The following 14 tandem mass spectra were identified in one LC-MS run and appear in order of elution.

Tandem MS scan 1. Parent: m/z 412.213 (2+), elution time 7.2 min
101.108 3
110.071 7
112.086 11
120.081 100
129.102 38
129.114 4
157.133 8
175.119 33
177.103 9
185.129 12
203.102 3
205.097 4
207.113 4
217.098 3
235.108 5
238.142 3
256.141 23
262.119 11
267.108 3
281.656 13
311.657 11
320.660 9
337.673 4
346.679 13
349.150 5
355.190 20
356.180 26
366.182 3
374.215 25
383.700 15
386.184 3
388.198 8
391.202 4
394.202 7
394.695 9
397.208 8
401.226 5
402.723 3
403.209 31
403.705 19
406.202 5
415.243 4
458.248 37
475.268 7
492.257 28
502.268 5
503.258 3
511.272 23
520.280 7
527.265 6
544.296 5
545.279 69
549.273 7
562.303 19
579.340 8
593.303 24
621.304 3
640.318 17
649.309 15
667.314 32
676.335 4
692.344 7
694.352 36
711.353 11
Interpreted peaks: 112.086 is imm(R-NH3); 120.081 is imm(F); 129.114 is imm(R); 175.119 is y1; 177.103 is internal GF-CO; 205.097 is internal GF; 207.113 is internal FS-CO; 217.098 is internal FS-H2O; 235.108 is internal FS; 238.142 is y4^2; 262.119 is b3; 281.656 is y5^2; 346.679 is y6-NH3^2; 349.150 is b4; 355.190 is y6^2; 383.700 is y7^2; 401.226 is y3-NH3; 403.209 is precursor-H2O^2; 458.248 is y4-NH3; 475.268 is y4; 544.296 is y5-H2O; 545.279 is y5-NH3; 562.303 is y5; 649.309 is b7; 692.344 is y6-NH3
Putative peptide: GGFSGSRR
How sure: 0.99
Lower-ranked matches: none
PTMs: none | Monoisotopic mass: 822.4096 Da | Share of listed intensity explained: 49% | Stretches of unproven order: G5-R7

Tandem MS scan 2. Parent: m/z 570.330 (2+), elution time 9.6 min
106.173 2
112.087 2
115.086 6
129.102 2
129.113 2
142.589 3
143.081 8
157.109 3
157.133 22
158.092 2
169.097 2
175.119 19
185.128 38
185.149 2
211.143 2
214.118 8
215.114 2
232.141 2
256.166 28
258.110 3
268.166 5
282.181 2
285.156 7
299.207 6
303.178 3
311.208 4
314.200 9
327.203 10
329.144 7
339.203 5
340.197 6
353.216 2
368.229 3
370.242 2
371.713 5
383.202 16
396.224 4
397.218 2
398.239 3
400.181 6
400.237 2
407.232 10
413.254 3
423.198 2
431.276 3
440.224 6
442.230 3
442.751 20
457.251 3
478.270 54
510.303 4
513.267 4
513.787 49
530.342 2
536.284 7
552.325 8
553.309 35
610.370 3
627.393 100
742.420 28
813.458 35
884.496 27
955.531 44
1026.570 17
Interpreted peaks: 112.087 is imm(R-NH3); 115.086 is internal AA-CO; 129.113 is imm(R); 143.081 is internal AA; 157.109 is y1-H2O; 157.133 is a2; 158.092 is y1-NH3; 175.119 is y1; 185.128 is b2; 214.118 is internal AAA; 256.166 is b3; 258.110 is internal AAD; 285.156 is internal AAAA; 299.207 is a4; 303.178 is y2; 314.200 is y5^2; 327.203 is b4; 329.144 is internal AAAD; 370.242 is a5; 371.713 is y6^2; 398.239 is b5; 407.232 is y7^2; 431.276 is y3; 442.751 is y8^2; 478.270 is y9^2; 513.267 is b6; 513.787 is y10^2; 530.342 is y4; 610.370 is y5-NH3; 627.393 is y5; 742.420 is y6; 813.458 is y7; 884.496 is y8; 955.531 is y9; 1026.570 is y10
Putative peptide: IAAAADPVKQR
How sure: 0.99
Lower-ranked matches: none
PTMs: none | Monoisotopic mass: 1138.6459 Da | Share of listed intensity explained: 80% | Stretches of unproven order: none

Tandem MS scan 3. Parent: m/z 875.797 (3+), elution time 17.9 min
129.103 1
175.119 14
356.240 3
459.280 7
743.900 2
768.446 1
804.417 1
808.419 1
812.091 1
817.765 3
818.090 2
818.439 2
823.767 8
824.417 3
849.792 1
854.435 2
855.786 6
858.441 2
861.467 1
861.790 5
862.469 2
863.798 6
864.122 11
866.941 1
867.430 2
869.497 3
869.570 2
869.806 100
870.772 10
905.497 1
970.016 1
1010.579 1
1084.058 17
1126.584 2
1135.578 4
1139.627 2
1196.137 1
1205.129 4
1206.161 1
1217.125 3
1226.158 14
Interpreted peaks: 175.119 is y1; 356.240 is b3; 459.280 is y3; 743.900 is y12^2; 768.446 is b7; 808.419 is y13^2; 869.806 is precursor-H2O^3; 905.497 is b16^2; 970.016 is b17^2; 1010.579 is b9; 1084.058 is b19^2; 1126.584 is y19-H2O^2; 1135.578 is y19^2; 1139.627 is b10; 1205.129 is y20-NH3^2; 1217.125 is b21-H2O^2; 1226.158 is b21^2
Putative peptide: KARPVSELEEQGLSREEIDQRR
How sure: 0.90
Lower-ranked matches: none
PTMs: none | Monoisotopic mass: 2624.3630 Da | Share of listed intensity explained: 70% | Stretches of unproven order: K1-R3, P4-E7, L8-E9, Q11-E16, I18-D19, Q20-R21

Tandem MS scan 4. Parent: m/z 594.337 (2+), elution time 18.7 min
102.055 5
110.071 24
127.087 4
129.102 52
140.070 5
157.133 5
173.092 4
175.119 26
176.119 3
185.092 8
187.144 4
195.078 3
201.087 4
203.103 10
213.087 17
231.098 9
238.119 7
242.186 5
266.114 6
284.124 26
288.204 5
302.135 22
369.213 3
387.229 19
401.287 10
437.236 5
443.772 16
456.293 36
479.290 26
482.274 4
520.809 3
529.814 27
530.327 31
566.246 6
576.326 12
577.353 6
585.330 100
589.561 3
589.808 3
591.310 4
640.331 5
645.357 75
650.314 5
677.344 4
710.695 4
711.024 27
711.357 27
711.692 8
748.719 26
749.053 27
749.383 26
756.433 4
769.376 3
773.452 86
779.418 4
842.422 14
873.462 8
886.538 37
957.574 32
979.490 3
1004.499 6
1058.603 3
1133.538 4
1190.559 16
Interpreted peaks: 102.055 is a1; 173.092 is internal TA; 175.119 is y1; 203.103 is a2; 213.087 is b2-H2O; 231.098 is b2; 242.186 is internal LK; 284.124 is b3-H2O; 288.204 is y2; 302.135 is b3; 387.229 is y6^2; 401.287 is y3; 443.772 is y7^2; 479.290 is y8^2; 520.809 is y9-H2O^2; 529.814 is y9^2; 530.327 is y4; 585.330 is precursor-H2O^2; 640.331 is b6-H2O; 645.357 is y5; 756.433 is y6-NH3; 769.376 is b7-H2O; 773.452 is y6; 886.538 is y7; 957.574 is y8
Putative peptide: ETALKDEIIR
How sure: 0.99
Lower-ranked matches: none
PTMs: none | Monoisotopic mass: 1186.6558 Da | Share of listed intensity explained: 59% | Stretches of unproven order: none
Further peaks fit a co-eluting peptide: VWYRQAAEEGHPLAR, 3+, precursor 594.97. Ions: 456.293 is y4; 779.418 is y7; 979.490 is y9; 1004.499 is b8; 1133.538 is b9; 1190.559 is b10

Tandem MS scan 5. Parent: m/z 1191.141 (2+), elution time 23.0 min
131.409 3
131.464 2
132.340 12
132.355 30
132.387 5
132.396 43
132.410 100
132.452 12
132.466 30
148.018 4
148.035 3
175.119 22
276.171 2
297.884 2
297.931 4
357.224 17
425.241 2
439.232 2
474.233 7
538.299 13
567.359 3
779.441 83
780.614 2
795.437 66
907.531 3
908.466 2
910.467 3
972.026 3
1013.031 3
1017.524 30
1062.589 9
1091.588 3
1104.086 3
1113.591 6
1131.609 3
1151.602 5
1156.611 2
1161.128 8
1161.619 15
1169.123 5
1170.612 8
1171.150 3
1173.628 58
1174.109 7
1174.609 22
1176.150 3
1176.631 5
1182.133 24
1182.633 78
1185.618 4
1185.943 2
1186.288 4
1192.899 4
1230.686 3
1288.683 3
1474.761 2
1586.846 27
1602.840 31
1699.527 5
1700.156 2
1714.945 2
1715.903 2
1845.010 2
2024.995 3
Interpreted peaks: 175.119 is y1; 357.224 is b3; 439.232 is y3; 538.299 is y4; 567.359 is b5; 779.441 is b7; 795.437 is y6; 907.531 is b8; 910.467 is y7; 972.026 is b17^2; 1013.031 is y17^2; 1104.086 is b19^2; 1151.602 is y10; 1182.133 is precursor-H2O^2; 1182.633 is precursor-NH3^2; 1230.686 is b10; 1288.683 is y11; 1474.761 is y12; 1586.846 is b14; 1602.840 is y13; 1714.945 is b15
Putative peptide: SLRPLPDKWHGLADKEVTYR
How sure: 0.99
Lower-ranked matches: none
PTMs: none | Monoisotopic mass: 2380.2652 Da | Share of listed intensity explained: 45% | Stretches of unproven order: S1-R3, P4-L5, P6-D7, G11-A13, T18-Y19

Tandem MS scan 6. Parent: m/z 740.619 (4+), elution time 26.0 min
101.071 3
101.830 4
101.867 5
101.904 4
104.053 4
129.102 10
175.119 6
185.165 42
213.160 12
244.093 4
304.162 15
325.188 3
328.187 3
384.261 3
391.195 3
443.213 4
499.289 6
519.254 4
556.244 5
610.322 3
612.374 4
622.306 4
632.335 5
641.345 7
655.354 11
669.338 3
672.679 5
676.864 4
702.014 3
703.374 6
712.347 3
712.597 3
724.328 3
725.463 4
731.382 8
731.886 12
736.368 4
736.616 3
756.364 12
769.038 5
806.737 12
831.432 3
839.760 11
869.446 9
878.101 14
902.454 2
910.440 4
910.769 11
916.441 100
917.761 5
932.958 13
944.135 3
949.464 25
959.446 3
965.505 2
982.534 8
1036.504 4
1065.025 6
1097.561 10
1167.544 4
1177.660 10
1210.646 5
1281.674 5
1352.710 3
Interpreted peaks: 101.071 is imm(Q); 175.119 is y1; 185.165 is a2; 213.160 is b2; 304.162 is y2; 328.187 is b3; 391.195 is y3; 443.213 is b4; 519.254 is y4; 632.335 is y5; 672.679 is y17^3; 703.374 is y6; 712.347 is y25^4; 712.597 is y25^4 iso1; 736.368 is precursor-NH3^4; 736.616 is precursor-NH3^4 iso1; 769.038 is y20^3; 806.737 is y21^3; 831.432 is y7; 839.760 is y22^3; 878.101 is y23^3; 916.441 is y24^3; 949.464 is y25^3; 1065.025 is b19^2
Putative peptide: LVDDVLACDEARRNAETEKQALQSER
How sure: 0.99
Lower-ranked matches: none
PTMs: none | Monoisotopic mass: 2958.4465 Da | Share of listed intensity explained: 57% | Stretches of unproven order: A7-D9, E10-K19
Further peaks fit a co-eluting peptide: KAALDLLSLHDER, 2+, precursor 740.91. Ions: 384.261 is b4; 499.289 is b5; 556.244 is y4; 612.374 is b6; 756.364 is y6; 869.446 is y7; 982.534 is y8; 1097.561 is y9; 1177.660 is b11; 1210.646 is y10; 1281.674 is y11; 1352.710 is y12

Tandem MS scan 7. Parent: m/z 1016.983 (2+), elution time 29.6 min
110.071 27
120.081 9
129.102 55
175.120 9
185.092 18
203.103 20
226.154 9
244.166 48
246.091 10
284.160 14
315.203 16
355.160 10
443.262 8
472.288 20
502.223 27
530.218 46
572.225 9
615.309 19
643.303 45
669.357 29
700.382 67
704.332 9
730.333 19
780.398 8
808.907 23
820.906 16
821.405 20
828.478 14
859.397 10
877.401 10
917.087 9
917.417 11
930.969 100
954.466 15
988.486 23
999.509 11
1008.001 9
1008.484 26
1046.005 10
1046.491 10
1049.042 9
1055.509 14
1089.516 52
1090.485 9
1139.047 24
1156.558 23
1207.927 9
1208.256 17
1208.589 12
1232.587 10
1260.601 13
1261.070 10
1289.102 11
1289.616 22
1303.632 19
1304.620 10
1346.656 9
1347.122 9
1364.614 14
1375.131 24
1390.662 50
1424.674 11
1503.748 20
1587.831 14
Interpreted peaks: 110.071 is imm(H); 120.081 is imm(F); 129.102 is y1-H2O; 226.154 is y2-H2O; 244.166 is y2; 246.091 is b2; 315.203 is y3; 355.160 is internal PEQ; 443.262 is y4; 502.223 is a4; 530.218 is b4; 615.309 is a5; 643.303 is b5; 669.357 is y6; 730.333 is b6; 820.906 is y15^2; 821.405 is y15^2 iso1; 859.397 is b7-H2O; 877.401 is b7; 954.466 is y9; 1055.509 is y10; 1156.558 is y11; 1303.632 is y12; 1364.614 is b12; 1390.662 is y13; 1503.748 is y14
Putative peptide: MNFHLSFTTGNNPEQAPK
How sure: 0.99
Lower-ranked matches: none
PTMs: none | Monoisotopic mass: 2031.9473 Da | Share of listed intensity explained: 46% | Stretches of unproven order: M1-N2, G10-N12, P13-E14, P17-K18

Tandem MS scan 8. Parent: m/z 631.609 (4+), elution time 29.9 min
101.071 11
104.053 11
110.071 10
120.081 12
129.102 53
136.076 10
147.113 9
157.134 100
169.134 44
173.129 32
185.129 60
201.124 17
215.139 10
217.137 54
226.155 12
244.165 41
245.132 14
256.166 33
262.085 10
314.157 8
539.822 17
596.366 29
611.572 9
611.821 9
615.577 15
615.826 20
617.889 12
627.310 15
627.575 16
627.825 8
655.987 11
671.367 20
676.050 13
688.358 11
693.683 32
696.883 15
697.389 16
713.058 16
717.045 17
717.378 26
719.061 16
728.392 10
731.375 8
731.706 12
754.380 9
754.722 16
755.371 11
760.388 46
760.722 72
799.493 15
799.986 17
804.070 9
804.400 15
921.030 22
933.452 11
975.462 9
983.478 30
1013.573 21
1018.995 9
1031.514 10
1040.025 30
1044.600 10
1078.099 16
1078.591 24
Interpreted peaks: 101.071 is imm(Q); 129.102 is y1-H2O; 147.113 is y1; 157.134 is a2; 185.129 is b2; 244.165 is y4^2; 256.166 is b3; 676.050 is y19^3; 719.061 is y20^3; 799.493 is y15^2; 921.030 is y17^2; 1013.573 is y19^2; 1044.600 is y10; 1078.099 is y20^2
Putative peptide: AIAIEGQNEAQIKIAESAAKLQVK
How sure: 0.90
Lower-ranked matches: none
PTMs: none | Monoisotopic mass: 2522.4068 Da | Share of listed intensity explained: 32% | Stretches of unproven order: A1-I2, G6-Q7, N8-E9, A10-I14, A15-K20, L21-V23

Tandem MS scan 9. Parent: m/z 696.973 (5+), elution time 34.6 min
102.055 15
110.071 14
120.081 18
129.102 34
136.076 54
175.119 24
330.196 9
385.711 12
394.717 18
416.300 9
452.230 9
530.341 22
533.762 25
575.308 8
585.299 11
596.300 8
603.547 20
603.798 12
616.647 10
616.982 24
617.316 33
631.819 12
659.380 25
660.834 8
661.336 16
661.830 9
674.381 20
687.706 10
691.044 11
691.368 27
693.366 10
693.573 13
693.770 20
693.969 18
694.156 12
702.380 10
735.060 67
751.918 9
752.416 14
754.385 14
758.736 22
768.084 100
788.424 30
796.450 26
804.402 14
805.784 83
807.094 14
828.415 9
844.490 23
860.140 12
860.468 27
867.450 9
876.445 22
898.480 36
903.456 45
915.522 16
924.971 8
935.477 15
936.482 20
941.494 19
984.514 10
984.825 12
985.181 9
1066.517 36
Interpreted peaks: 102.055 is imm(E); 120.081 is imm(F); 136.076 is imm(Y); 175.119 is y1; 330.196 is y5^2; 385.711 is y6-H2O^2; 394.717 is y6^2; 416.300 is y3; 452.230 is y7^2; 530.341 is y4; 533.762 is y8^2; 659.380 is y5; 693.366 is y18^3; 693.573 is precursor-NH3^5; 693.770 is precursor-NH3^5 iso1; 693.969 is precursor-NH3^5 iso2; 702.380 is b12^2; 735.060 is b20^3; 751.918 is b13^2; 752.416 is b13^2 iso1; 768.084 is b21^3; 788.424 is y6; 805.784 is b22^3; 860.140 is b23^3; 860.468 is b23^3 iso1; 867.450 is y14-H2O^2; 876.445 is y14^2; 898.480 is b24^3; 903.456 is y7; 941.494 is b25^3; 984.514 is b26^3; 1066.517 is y8
Putative peptide: RIGYPVMVRPSFVLGGRGMEVIYDEENLKR
How sure: 0.90
Lower-ranked matches: none
PTMs: none | Monoisotopic mass: 3479.8170 Da | Share of listed intensity explained: 62% | Stretches of unproven order: R1-F12, L14-G16, R17-E20, L28-K29
Further peaks fit a co-eluting peptide: RAEEVLKDSFAGISAEVLR, 3+, precursor 697.38. Ions: 585.299 is b5; 674.381 is y6; 844.490 is y8; 915.522 is y9

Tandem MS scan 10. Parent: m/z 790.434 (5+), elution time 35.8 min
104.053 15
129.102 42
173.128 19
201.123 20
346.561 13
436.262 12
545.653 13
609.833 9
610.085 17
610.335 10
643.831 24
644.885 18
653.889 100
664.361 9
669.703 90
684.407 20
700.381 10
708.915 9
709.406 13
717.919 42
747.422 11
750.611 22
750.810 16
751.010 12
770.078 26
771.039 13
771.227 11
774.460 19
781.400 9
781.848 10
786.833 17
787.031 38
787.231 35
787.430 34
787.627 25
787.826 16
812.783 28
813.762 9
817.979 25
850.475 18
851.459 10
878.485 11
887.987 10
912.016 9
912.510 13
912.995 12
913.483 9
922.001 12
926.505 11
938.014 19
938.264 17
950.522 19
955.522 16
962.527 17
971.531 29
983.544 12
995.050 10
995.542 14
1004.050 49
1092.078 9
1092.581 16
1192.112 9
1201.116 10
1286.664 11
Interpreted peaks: 104.053 is imm(M); 173.128 is a2; 201.123 is b2; 346.561 is y8^3; 436.262 is y11^3; 545.653 is y14^3; 643.831 is b12^2; 644.885 is y11-H2O^2; 653.889 is y11^2; 669.703 is y18^3; 700.381 is b13^2; 708.915 is y12-H2O^2; 709.406 is y12-NH3^2; 717.919 is y12^2; 770.078 is y21^3; 774.460 is y13^2; 786.833 is precursor-H2O^5; 787.031 is precursor-NH3^5; 787.231 is precursor-NH3^5 iso1; 787.430 is precursor-NH3^5 iso2; 787.627 is precursor-NH3^5 iso3; 812.783 is y22^3; 817.979 is y14^2; 850.475 is y23^3; 878.485 is b16^2; 912.016 is y16^2; 912.510 is y16^2 iso1; 912.995 is b17-H2O^2; 913.483 is b17-NH3^2; 922.001 is b17^2; 926.505 is y25^3; 955.522 is y17^2; 962.527 is b18-H2O^2; 971.531 is b18^2; 995.050 is y18-H2O^2; 995.542 is y18-NH3^2; 1004.050 is y18^2; 1092.078 is b21^2; 1092.581 is b21^2 iso1; 1192.112 is b23-H2O^2; 1201.116 is b23^2; 1286.664 is b12
Putative peptide: VTSLEKNQTVADIIKDSVPSGMSIQPGDRVQLLRPR
How sure: 0.90
Lower-ranked matches: none
PTMs: none | Monoisotopic mass: 3947.1262 Da | Share of listed intensity explained: 74% | Stretches of unproven order: V1-T2, S3-A11, P26-D28, R29-R36

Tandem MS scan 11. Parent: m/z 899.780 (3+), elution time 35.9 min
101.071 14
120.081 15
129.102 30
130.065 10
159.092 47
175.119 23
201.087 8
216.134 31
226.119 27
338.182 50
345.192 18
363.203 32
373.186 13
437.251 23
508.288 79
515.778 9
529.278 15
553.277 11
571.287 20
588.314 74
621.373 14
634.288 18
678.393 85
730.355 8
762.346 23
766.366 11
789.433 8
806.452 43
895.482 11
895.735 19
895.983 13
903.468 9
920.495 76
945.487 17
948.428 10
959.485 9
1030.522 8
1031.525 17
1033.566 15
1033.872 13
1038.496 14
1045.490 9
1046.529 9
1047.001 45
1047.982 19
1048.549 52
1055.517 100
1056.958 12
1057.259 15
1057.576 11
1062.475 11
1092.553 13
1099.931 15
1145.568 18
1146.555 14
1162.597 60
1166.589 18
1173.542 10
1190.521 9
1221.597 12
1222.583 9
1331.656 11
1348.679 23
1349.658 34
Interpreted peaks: 101.071 is imm(Q); 120.081 is imm(F); 159.092 is imm(W); 175.119 is y1; 216.134 is b2; 226.119 is internal PQ; 338.182 is y2; 345.192 is b3-H2O; 363.203 is b3; 373.186 is internal FPQ; 437.251 is y3; 508.288 is y4; 571.287 is b5-NH3; 588.314 is b5; 621.373 is y5; 634.288 is internal PPYFE; 678.393 is y6; 730.355 is y12-NH3^2; 762.346 is internal PPYFEQ; 789.433 is y7-NH3; 806.452 is y7; 903.468 is y8-NH3; 920.495 is y8; 945.487 is b8; 1031.525 is y9-NH3; 1047.001 is y17-NH3^2; 1048.549 is y9; 1055.517 is y17^2; 1092.553 is b9; 1145.568 is y10-NH3; 1162.597 is y10; 1221.597 is b10; 1348.679 is y11; 1349.658 is b11
Putative peptide: SKFPQPPYFEQWNQNQGIAVYR
How sure: 0.99
Lower-ranked matches: none
PTMs: none | Monoisotopic mass: 2696.3136 Da | Share of listed intensity explained: 75% | Stretches of unproven order: S1-K2, P4-Q5, P6-Y8

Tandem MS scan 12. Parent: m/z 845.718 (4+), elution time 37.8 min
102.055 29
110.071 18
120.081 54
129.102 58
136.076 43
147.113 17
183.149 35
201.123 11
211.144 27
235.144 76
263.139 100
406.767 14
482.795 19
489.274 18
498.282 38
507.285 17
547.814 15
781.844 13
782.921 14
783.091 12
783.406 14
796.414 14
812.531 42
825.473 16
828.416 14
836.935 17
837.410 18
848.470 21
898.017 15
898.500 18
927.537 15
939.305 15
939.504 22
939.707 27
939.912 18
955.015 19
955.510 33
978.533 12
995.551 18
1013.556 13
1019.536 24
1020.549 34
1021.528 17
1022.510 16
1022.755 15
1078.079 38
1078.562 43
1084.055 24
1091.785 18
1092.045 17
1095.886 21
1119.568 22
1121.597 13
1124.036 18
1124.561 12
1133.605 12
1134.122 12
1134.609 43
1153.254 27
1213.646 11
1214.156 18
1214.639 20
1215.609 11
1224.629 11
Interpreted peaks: 102.055 is imm(E); 110.071 is imm(H); 129.102 is y1-H2O; 136.076 is imm(Y); 147.113 is y1; 406.767 is y7^2; 498.282 is b10-H2O^2; 507.285 is b10^2; 547.814 is b11-H2O^2; 796.414 is b8-NH3; 812.531 is y7; 848.470 is y16^2; 898.017 is y17^2; 927.537 is y8; 955.015 is y18-NH3^2; 955.510 is y18-NH3^2 iso1; 995.551 is b10-H2O; 1013.556 is b10; 1020.549 is y19^2; 1021.528 is b19^2; 1078.079 is y20^2; 1078.562 is b31^3; 1134.609 is y21^2
Putative peptide: QLVKTGADVTVLDNMVYGHAGALVDPEVKLVK
How sure: 0.90
Lower-ranked matches: none
PTMs: none | Monoisotopic mass: 3378.8221 Da | Share of listed intensity explained: 41% | Stretches of unproven order: Q1-T10, N14-M15, Y17-H19, A20-V24, P26-V31

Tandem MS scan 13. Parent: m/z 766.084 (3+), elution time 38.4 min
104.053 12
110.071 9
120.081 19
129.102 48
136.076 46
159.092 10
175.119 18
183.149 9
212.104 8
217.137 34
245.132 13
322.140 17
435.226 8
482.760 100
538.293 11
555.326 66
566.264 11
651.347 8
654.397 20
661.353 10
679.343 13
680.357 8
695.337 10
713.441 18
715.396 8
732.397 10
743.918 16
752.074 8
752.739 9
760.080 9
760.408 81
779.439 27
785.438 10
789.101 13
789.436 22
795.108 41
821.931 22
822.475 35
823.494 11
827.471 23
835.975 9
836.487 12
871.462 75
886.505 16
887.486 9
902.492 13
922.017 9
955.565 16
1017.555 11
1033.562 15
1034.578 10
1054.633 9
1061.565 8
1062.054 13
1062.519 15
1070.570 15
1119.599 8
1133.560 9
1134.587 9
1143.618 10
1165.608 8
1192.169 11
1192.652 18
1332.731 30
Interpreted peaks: 136.076 is imm(Y); 159.092 is imm(W); 175.119 is y1; 212.104 is internal PN; 482.760 is y7^2; 555.326 is b5; 654.397 is b6; 680.357 is y11-H2O^2; 760.080 is precursor-H2O^3; 760.408 is precursor-NH3^3; 821.931 is y14^2; 871.462 is y15^2; 1061.565 is b19^2; 1062.054 is y19-NH3^2; 1062.519 is y8-NH3; 1070.570 is y19^2; 1133.560 is y9-NH3; 1332.731 is b13
Putative peptide: RLGLDVPAPNLADWQRYVGR
How sure: 0.90
Lower-ranked matches: none
PTMs: none | Monoisotopic mass: 2295.2236 Da | Share of listed intensity explained: 45% | Stretches of unproven order: L2-D5, P7-D13, W14-G19

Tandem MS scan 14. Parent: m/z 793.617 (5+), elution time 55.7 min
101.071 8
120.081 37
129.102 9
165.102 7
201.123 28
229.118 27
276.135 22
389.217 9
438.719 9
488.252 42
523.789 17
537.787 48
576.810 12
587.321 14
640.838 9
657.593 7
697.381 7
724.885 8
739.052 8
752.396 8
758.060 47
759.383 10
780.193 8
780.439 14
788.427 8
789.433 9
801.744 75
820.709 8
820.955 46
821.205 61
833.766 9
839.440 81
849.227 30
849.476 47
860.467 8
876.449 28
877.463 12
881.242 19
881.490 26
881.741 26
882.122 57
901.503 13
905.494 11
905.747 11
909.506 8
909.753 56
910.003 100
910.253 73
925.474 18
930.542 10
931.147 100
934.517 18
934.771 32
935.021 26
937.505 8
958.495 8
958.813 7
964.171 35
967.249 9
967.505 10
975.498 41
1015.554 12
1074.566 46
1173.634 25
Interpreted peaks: 101.071 is imm(Q); 120.081 is imm(F); 129.102 is y1-H2O; 276.135 is internal FQ; 389.217 is internal PYK; 488.252 is b9^2; 537.787 is b10^2; 576.810 is y9^2; 587.321 is b11^2; 640.838 is y11^2; 697.381 is y12^2; 724.885 is b13^2; 739.052 is y20^3; 758.060 is y21^3; 788.427 is y6; 789.433 is b7; 801.744 is y22^3; 839.440 is y23^3; 860.467 is b8; 882.122 is y24^3; 901.503 is y7; 931.147 is y25^3; 964.171 is y26^3; 975.498 is b9; 1015.554 is y8; 1074.566 is b10; 1173.634 is b11
Putative peptide: VPYKGMLADVVFQLMGGLRSGMGYLGAHNLEELRNK
How sure: 0.90
Lower-ranked matches: none
PTMs: none | Monoisotopic mass: 3963.0321 Da | Share of listed intensity explained: 48% | Stretches of unproven order: V1-L7, G17-Y24, G26-A27, E31-K36

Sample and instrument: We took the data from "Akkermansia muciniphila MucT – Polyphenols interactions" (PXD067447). The biological source of the sample is Akkermansia muciniphila ATCC BAA-835. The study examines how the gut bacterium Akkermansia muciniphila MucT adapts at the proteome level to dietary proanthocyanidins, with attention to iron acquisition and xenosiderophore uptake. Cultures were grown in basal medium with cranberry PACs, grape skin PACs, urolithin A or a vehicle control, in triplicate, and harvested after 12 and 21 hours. Sample details: strain: MucT (ATCC BAA-835); material: cells; medium: basal medium; treatment: vehicle control; time: 12 h. Proteins were proteolysed with trypsin. Instrument = Orbitrap Exploris 480; fragmentation = HCD.